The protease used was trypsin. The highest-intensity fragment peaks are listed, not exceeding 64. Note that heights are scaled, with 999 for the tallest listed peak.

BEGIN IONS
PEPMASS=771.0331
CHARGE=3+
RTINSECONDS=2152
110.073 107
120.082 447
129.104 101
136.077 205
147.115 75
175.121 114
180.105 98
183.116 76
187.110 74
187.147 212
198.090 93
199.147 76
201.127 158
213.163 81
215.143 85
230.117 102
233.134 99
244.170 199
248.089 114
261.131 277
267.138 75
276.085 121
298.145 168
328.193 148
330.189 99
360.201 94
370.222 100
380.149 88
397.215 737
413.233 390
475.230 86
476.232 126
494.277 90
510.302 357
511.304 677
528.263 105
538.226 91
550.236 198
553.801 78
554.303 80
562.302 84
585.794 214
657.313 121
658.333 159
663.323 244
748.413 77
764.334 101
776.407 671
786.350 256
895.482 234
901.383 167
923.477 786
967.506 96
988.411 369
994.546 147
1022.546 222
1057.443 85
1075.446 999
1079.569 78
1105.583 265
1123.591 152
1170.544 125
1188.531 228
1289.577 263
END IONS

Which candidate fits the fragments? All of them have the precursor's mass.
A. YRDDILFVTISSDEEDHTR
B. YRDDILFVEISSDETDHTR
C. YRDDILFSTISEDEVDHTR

Option A: YRDDILFVTISSDEEDHTR.

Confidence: confident, 99%
Fragment ions: y1 +R = 175.121; y3 +HT = 413.233; y4 +D = 528.263; y6 +EE = 786.350; y7 +D = 901.383; y8 +S = 988.411; y9 +S = 1075.446; y9++ = 538.226; y10 +I = 1188.531; y11 +T = 1289.577; b4 = 550.236; b5 +I = 663.323; b6 +L = 776.407; b7 +F = 923.477; b8 +V = 1022.546; b9 +T = 1123.591; b9++ = 562.302; y9-H2O = 1057.443; b9-H2O = 1105.583; a6 = 748.413; a7 = 895.482; a8 = 994.546; VT-H2O internal = 183.116; TI-CO internal = 187.147; VT internal = 201.127; TI internal = 215.143; immonium H = 110.073; immonium F = 120.082; immonium Y = 136.077